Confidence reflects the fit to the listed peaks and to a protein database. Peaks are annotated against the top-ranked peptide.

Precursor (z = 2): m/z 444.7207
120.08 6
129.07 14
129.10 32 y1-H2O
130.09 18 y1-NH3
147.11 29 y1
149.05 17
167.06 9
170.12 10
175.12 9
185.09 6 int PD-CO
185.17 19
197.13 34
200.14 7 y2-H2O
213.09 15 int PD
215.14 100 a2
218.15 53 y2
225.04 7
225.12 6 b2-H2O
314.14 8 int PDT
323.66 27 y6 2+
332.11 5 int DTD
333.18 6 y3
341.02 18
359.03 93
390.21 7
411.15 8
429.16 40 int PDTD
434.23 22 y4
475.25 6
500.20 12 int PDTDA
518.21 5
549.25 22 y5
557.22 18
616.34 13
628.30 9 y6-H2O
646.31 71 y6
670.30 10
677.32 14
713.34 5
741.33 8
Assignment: EIPDTDAK
Est. probability: 99%
Elemental formula: C37H61N9O16
Monoisotopic mass: 887.4236 Da
Mass error: +3.6 ppm
Backbone bonds with an ion: 6 of 7
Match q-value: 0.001
Observed mass: 887.427 Da
Stretches of unproven order: E1-I2

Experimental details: organism=Arabidopsis thaliana. Sample conditions: strain: Col-0; genotype: wild type; material: seedlings (cotyledons); treatment: lincomycin; time: 6 days after sowing; extract: soluble protein fraction. Protease: trypsin. The measurements were made on Q Exactive.